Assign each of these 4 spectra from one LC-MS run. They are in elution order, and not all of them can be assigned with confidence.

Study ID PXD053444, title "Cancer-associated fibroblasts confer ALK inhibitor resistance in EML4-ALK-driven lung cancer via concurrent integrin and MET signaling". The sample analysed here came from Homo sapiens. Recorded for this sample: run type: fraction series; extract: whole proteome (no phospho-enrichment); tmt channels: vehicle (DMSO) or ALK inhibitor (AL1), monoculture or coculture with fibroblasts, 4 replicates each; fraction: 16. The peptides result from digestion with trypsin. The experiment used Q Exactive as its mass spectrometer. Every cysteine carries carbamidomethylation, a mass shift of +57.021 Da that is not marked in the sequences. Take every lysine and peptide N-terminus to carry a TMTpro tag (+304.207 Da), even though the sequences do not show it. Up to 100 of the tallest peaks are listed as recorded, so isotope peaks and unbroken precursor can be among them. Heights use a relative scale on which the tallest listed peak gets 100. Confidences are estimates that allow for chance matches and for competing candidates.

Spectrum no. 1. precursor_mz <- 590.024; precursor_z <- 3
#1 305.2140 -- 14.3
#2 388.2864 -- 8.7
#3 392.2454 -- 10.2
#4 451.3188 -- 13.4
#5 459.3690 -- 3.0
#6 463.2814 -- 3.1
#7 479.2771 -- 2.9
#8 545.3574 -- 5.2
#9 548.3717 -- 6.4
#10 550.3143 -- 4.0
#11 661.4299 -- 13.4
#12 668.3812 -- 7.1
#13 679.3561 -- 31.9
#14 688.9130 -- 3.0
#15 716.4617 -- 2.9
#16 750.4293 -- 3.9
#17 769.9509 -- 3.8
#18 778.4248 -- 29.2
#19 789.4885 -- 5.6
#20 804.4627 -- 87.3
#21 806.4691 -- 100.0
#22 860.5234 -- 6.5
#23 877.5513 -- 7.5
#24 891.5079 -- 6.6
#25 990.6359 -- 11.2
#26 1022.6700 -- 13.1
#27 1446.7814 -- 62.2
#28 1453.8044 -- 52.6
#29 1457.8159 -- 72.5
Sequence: SSAEVIAQARK 99%
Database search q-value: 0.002 | From protein: Dihydropyrimidinase-related protein 2 (DPYSL2, Q16555) | Organism: Homo sapiens
Fragment assignments: y1 = 451.3188 | y5 = 877.5513 | y6 = 990.6359 | y7 2+ = 545.3574 | y10 2+ = 688.9130 | b1 = 392.2454 | b2 = 479.2771 | b3 = 550.3143 | b4 = 679.3561 | b5 = 778.4248 | b6 = 891.5079 | y3-NH3 = 661.4299 | y4-NH3 = 789.4885 | y5-NH3 = 860.5234 | a5 = 750.4293 | whole tag = 305.2140

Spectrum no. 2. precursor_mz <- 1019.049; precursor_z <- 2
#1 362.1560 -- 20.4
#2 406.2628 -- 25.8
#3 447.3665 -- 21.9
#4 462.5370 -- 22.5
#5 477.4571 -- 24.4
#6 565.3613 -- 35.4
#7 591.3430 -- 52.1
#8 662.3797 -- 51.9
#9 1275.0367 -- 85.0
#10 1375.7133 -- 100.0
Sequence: TGQAPGYSYTAANK 90%
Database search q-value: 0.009 | From protein: Cytochrome c (CYCS, P99999) | Organism: Homo sapiens
Fragment assignments: y2 = 565.3613 | y10 = 1375.7133 | b1 = 406.2628 | b3 = 591.3430 | b4 = 662.3797

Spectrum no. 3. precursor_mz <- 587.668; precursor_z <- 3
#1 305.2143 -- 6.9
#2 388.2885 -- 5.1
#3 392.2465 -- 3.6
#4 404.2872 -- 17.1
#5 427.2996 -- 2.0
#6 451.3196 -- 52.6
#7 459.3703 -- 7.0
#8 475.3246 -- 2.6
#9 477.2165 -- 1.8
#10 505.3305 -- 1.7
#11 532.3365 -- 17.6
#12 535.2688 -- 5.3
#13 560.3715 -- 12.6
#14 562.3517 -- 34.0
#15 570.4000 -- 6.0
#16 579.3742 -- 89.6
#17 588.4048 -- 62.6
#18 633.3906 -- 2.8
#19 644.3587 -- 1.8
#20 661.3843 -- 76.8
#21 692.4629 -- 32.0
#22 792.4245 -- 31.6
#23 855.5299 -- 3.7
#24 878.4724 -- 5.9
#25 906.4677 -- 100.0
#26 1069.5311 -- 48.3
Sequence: VQEMNYIQK 99%
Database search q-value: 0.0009 | From protein: Long-chain-fatty-acid--CoA ligase 4 (ACSL4, O60488) | Organism: Homo sapiens
Fragment assignments: y1 = 451.3196 | y2 = 579.3742 | y3 = 692.4629 | y4 = 855.5299 | b1 = 404.2872 | b2 = 532.3365 | b3 = 661.3843 | b4 = 792.4245 | b5 = 906.4677 | b6 = 1069.5311 | y2-NH3 = 562.3517 | b3-NH3 = 644.3587 | a3 = 633.3906 | a5 = 878.4724 | whole tag = 305.2143

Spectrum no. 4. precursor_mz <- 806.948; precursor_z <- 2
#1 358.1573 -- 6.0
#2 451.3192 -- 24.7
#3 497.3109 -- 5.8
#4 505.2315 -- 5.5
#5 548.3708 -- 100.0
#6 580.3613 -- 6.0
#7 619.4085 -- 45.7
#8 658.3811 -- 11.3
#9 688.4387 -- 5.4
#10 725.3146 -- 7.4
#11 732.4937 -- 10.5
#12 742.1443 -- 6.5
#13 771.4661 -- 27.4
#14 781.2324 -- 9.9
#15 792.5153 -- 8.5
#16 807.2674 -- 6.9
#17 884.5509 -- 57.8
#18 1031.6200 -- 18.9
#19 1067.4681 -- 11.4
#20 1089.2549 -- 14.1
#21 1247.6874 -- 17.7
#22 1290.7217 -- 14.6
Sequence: no reliable match